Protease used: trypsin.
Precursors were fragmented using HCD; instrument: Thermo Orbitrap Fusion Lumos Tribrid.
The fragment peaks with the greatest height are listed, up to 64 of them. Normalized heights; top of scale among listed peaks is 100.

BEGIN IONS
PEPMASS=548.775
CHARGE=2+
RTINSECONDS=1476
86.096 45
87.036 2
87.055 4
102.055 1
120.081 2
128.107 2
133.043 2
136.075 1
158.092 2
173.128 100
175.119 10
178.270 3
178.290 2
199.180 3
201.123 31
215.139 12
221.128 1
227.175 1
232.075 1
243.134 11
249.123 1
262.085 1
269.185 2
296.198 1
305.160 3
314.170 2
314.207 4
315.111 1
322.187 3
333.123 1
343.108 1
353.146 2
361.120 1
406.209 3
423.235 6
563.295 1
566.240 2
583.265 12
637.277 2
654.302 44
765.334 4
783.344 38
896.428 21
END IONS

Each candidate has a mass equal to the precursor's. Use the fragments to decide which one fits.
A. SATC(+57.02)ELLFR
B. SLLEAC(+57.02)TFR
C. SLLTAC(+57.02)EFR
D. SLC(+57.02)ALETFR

SLLEAC(+57.02)TFR, listed as B. Matched b and y ions by option: 2 for A, 9 for B, 6 for C and 5 for D.

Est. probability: 0.99
Annotated peaks: y1 (175.119) | y2 (322.187) | y3 (423.235) | y4 (583.265) | y5 (654.302) | y6 (783.344) | y7 (896.428) | b2 (201.123) | b3 (314.207) | y1-NH3 (158.092) | y2-NH3 (305.160) | y3-NH3 (406.209) | y4-NH3 (566.240) | y5-NH3 (637.277) | y6-H2O (765.334) | b3-H2O (296.198) | a2 (173.128) | LL-CO internal (199.180) | LE-CO internal (215.139) | TF-CO internal (221.128) | LL internal (227.175) | AC(+57.02) internal (232.075) | LE internal (243.134) | TF internal (249.123) | C(+57.02)T internal (262.085) | LEA internal (314.170) | AC(+57.02)T-H2O internal (315.111) | AC(+57.02)T internal (333.123) | EAC(+57.02)-H2O internal (343.108) | EAC(+57.02) internal (361.120) | immonium L/I (86.096) | immonium E (102.055) | immonium F (120.081) | immonium C(cam) (133.043)